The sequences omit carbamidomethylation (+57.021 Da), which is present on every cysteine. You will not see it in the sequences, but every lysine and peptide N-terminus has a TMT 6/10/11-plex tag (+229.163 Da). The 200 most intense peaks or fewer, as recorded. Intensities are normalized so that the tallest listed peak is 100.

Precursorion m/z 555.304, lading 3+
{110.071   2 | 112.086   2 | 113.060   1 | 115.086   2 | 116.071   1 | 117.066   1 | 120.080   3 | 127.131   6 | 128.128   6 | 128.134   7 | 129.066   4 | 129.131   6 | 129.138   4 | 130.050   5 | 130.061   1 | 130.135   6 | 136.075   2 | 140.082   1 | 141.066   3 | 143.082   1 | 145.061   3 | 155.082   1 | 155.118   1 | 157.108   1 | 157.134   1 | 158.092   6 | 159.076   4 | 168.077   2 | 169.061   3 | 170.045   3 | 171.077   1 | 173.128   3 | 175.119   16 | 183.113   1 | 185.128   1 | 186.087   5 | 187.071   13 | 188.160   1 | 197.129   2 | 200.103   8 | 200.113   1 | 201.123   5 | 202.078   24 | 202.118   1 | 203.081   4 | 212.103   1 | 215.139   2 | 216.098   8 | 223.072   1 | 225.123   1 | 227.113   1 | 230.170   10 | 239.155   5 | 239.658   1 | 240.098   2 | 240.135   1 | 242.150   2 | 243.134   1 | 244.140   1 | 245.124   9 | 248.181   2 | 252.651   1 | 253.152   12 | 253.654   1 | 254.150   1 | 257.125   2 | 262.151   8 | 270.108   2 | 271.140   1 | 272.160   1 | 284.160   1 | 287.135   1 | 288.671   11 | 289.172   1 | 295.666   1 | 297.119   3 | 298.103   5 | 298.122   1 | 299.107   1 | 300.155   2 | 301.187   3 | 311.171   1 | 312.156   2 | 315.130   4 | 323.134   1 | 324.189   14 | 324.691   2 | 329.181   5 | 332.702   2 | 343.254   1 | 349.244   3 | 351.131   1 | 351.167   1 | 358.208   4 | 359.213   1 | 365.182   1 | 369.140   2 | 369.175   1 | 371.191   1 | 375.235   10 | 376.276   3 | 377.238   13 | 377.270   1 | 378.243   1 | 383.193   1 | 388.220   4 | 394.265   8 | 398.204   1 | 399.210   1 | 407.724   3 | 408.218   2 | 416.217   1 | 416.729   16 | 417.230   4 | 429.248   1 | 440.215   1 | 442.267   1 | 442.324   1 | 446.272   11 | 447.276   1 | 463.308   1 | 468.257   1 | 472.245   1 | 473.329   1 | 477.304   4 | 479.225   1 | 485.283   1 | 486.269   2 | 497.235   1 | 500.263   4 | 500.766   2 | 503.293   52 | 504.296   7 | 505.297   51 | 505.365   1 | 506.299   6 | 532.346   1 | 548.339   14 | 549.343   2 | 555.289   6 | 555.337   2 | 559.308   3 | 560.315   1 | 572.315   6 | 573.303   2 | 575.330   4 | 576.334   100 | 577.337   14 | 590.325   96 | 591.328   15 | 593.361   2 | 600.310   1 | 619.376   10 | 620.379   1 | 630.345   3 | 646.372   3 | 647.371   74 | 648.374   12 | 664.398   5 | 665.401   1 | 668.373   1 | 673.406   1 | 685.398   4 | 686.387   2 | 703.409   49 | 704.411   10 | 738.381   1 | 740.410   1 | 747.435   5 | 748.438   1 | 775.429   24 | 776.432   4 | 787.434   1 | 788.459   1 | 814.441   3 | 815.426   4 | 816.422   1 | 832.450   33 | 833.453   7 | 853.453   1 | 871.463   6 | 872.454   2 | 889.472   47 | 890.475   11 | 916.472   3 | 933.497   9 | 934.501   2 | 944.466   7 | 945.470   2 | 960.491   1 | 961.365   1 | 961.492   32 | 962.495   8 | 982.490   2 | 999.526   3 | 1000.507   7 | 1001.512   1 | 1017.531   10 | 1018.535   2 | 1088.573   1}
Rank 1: FQAAQGELSGALSR (0.99)
Share of listed intensity explained: 83%; Backbone bonds with an ion: 13 of 13; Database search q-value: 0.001; Order taken from the database: none
Matched peaks: 112.086 [immonium R-NH3], 115.086 [int(AA-CO)], 117.066 [int(SG-CO)], 120.080 [immonium F], 127.131 [tag reporter], 128.128 [tag reporter], 128.134 [tag reporter], 129.066 [int(GA)], 129.131 [tag reporter], 129.138 [tag reporter], 130.135 [tag reporter], 143.082 [int(AA)], 145.061 [int(SG)], 157.108 [y1-H2O], 157.134 [int(AL-CO)], 158.092 [y1-NH3], 159.076 [int(GE-CO)], 169.061 [int(GE-H2O)], 173.128 [int(LS-CO)], 175.119 [y1], 183.113 [int(LS-H2O)], 185.128 [int(AL)], 186.087 [int(QG)], 187.071 [int(GE)], 200.103 [int(QA)], 201.123 [int(LS)], 215.139 [int(EL-CO)], 216.098 [int(SGA)], 225.123 [int(EL-H2O)], 230.170 [intact tag], 242.150 [int(GAL)], 243.134 [int(EL)], 244.140 [y2-H2O], 245.124 [y2-NH3], 254.150 [int(ALS-H2O)], 257.125 [int(AQG)], 262.151 [y2], 271.140 [int(QAA)], 272.160 [int(ALS)], 295.666 [y6 2+], 297.119 [int(QGE-H2O)], 298.122 [int(QGE-H2O) M+1], 300.155 [int(GEL)], 315.130 [int(QGE)], 329.181 [int(LSGA)], 349.244 [a1], 358.208 [y3-NH3], 359.213 [y3-NH3 M+1], 375.235 [y3], 377.238 [b1], 378.243 [b1 M+1], 407.724 [y8-H2O 2+], 408.218 [y8-NH3 2+], 416.729 [y8 2+], 417.230 [y8 2+ M+1], 429.248 [y4-NH3], 446.272 [y4], 447.276 [y4 M+1], 477.304 [a2], 485.283 [y5-H2O], 486.269 [y5-NH3], 500.263 [y10-H2O 2+], 500.766 [y10-H2O 2+ M+1], 503.293 [y5], 504.296 [y5 M+1], 505.297 [b2], 506.299 [b2 M+1], 548.339 [a3], 549.343 [a3 M+1], 559.308 [b3-NH3], 560.315 [b3-NH3 M+1], 572.315 [y6-H2O], 573.303 [y6-NH3], 576.334 [b3], 577.337 [b3 M+1], 590.325 [y6], 591.328 [y6 M+1], 619.376 [a4], 620.379 [a4 M+1], 630.345 [b4-NH3], 647.371 [b4], 648.374 [b4 M+1], 685.398 [y7-H2O], 686.387 [y7-NH3], 703.409 [y7], 704.411 [y7 M+1], 747.435 [a5], 748.438 [a5 M+1], 775.429 [b5], 776.432 [b5 M+1], 814.441 [b6-H2O], 815.426 [b6-NH3], 816.422 [b6-NH3 M+1], 832.450 [b6], 833.453 [b6 M+1], 871.463 [y9-H2O], 872.454 [y9-NH3], 889.472 [y9], 890.475 [y9 M+1], 933.497 [a7], 934.501 [a7 M+1], 944.466 [b7-NH3], 945.470 [b7-NH3 M+1], 961.492 [b7], 962.495 [b7 M+1], 999.526 [y10-H2O], 1000.507 [y10-NH3], 1001.512 [y10-NH3 M+1], 1017.531 [y10], 1018.535 [y10 M+1], 1088.573 [y11]

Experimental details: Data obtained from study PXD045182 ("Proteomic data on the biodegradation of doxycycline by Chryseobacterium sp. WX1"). The biological material was derived from Chryseobacterium sp. P567. Conditions of this sample: strain: WX1; material: cells; time: 24 h; medium: doxycycline degradation medium. The protein sample was treated with trypsin for digestion. Mass spectrometer Orbitrap Exploris 480, fragmentation HCD.